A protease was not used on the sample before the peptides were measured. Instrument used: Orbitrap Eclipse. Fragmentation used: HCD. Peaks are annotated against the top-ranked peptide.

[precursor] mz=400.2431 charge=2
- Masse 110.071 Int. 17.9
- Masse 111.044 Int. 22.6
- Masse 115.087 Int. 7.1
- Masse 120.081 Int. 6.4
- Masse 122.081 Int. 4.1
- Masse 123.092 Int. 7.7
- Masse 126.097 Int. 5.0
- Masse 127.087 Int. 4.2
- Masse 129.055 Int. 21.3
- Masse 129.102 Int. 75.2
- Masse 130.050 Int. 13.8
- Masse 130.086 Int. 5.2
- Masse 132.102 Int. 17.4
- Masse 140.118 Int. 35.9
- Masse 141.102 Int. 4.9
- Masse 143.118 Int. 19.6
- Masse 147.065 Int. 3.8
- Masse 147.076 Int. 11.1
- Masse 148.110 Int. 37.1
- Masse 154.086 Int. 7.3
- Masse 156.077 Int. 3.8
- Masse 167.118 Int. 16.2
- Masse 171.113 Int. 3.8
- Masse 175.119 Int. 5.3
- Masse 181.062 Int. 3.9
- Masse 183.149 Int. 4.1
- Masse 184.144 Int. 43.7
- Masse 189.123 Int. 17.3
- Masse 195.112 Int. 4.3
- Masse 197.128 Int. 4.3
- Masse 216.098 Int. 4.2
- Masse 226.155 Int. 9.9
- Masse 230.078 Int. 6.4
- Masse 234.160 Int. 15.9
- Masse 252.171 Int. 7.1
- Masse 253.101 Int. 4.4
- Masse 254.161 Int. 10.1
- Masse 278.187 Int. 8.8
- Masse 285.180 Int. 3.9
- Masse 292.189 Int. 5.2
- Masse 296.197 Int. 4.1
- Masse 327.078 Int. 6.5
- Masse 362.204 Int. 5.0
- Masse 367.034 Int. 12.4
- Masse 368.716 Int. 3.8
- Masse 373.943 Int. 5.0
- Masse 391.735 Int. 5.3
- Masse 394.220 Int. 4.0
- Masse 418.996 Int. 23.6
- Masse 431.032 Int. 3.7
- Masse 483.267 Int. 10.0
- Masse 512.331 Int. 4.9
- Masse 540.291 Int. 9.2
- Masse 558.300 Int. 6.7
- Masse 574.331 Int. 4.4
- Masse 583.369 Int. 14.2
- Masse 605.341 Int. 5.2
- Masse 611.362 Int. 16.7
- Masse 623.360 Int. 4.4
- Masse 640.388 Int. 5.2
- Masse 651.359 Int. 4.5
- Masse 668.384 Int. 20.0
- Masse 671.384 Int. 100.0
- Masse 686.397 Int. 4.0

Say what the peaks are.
{"132.102": "y1 +L", "189.123": "y2 +G", "574.331": "y6", "671.384": "y7 +P", "226.155": "b2 +KP", "611.362": "b6", "668.384": "b7 +G", "171.113": "y2-H2O", "651.359": "b7-NH3", "583.369": "a6", "640.388": "a7", "483.267": "internal PRSAA", "540.291": "internal PRSAAG"}

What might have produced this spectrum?
KPRSAAGL (confidence 90%)

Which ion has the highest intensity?
Ion: y7. m/z: 671.384. Corresponds to the last 7 residues (PRSAAGL), charge 1+.